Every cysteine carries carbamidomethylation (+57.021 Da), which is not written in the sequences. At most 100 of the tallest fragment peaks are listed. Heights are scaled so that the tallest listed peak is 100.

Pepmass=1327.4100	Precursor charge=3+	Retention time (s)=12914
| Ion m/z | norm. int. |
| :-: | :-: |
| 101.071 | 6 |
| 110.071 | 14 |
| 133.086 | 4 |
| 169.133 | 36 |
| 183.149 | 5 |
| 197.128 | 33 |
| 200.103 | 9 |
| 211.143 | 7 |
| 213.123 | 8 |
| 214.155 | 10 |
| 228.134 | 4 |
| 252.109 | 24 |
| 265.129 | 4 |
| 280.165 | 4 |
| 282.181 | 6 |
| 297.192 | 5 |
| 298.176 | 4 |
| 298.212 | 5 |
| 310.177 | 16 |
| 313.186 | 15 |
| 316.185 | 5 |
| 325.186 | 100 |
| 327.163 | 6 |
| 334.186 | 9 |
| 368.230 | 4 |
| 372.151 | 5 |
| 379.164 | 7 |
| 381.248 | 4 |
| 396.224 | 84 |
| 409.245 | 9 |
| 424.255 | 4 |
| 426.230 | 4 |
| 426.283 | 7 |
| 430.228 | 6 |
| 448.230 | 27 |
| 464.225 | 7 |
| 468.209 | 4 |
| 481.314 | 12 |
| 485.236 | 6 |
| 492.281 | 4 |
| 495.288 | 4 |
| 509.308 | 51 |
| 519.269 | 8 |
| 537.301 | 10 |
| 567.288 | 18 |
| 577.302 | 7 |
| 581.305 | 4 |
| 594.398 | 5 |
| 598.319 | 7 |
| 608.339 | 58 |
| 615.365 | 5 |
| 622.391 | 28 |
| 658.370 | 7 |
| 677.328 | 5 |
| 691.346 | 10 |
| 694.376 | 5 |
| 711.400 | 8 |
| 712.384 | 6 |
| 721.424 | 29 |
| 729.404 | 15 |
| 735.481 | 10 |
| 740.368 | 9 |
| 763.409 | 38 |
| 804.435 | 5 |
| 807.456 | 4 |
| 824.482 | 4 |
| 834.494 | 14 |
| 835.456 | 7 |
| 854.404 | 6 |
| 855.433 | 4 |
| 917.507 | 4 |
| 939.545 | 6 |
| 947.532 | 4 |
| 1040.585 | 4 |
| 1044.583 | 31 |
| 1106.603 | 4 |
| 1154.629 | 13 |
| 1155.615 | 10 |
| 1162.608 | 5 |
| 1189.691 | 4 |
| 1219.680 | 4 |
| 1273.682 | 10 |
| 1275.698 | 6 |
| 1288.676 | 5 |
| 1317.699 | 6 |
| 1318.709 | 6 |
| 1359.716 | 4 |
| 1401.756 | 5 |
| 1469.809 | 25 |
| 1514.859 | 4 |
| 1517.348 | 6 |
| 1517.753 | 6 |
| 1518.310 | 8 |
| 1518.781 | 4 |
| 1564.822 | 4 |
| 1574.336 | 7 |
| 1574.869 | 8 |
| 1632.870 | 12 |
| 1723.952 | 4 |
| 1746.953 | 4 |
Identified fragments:
316.19  y3
430.23  y4
567.29  y5
763.41  y7
947.53  y9
1044.58  y10
1273.68  y12
1469.81  y14
1632.87  y15
213.12  b2
310.18  b3
409.25  b4
537.30  b5
608.34  b6
721.42  b7
1189.69  b11
1517.35  b27++
298.18  y3-H2O
1154.63  y11-H2O
1155.62  y11-NH3
282.18  a3
381.25  a4
509.31  a5
298.21  internal ALL
313.19  internal QAL
325.19  internal PVQ
327.16  internal TQP
334.19  internal PVH
372.15  internal NQE
396.22  internal PVQA
424.26  internal VPVQ
426.23  internal LNPT
448.23  internal PVHN
464.23  internal PTHQ
485.24  internal LNQE
615.37  internal PLAPVH
622.39  internal PVQALL
658.37  internal PVHNPI
740.37  internal PTHQIY
101.07  immonium Q
110.07  immonium H
First choice: (ac)-AVPVQALLLNQELLLNPTHQIYPVTQPLAPVHNPIS
Match probability: 90%
Precursor mass error: +3.7 ppm
Explained intensity: 63%
Protein's organism: Homo sapiens
Observed mass: 3979.208 Da
Stretches of unproven order: A1-V2, L8-Q11, E12-I21, P23-V24, T25-Q26, L28-A29, P30-V31, P34-S36

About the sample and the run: The specimen is from Homo sapiens. Conditions of this sample: material: breast tumour tissue (FFPE) spiked with super-SILAC mix. Fragmentation: HCD.